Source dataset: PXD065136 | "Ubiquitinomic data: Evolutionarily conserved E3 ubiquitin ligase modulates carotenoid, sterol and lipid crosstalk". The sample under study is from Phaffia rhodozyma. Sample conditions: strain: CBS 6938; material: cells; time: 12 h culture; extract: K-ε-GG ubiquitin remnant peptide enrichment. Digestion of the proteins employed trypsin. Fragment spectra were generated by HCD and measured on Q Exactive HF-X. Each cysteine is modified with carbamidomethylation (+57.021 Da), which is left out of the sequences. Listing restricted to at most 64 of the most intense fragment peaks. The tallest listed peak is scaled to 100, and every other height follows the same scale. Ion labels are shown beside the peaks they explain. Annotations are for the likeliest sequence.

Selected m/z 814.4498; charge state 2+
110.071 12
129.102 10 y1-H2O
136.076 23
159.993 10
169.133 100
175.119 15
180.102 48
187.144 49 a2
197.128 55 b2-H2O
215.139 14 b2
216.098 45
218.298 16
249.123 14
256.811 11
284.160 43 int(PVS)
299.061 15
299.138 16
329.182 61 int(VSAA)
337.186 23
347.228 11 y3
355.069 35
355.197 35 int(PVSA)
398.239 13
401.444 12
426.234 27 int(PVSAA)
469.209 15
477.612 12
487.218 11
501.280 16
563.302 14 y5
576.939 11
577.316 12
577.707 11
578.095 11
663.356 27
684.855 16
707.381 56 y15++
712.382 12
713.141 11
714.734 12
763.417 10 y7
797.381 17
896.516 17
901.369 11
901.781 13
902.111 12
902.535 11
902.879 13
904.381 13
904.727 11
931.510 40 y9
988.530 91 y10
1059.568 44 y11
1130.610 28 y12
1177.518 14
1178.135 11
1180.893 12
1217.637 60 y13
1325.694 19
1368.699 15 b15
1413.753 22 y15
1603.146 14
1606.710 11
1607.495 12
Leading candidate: TIPVSAAGPASLSESIK
Est. probability: 0.99
PTMs: none
Theoretical neutral mass: 1626.8829 Da
From protein: Pattern-formation protein/guanine nucleotide exchange factor (A0A0F7SK31)
Residues whose order the peaks leave open: T1-I2, P3-V4, P9-A10, S11-L12, S13-E14, I16-K17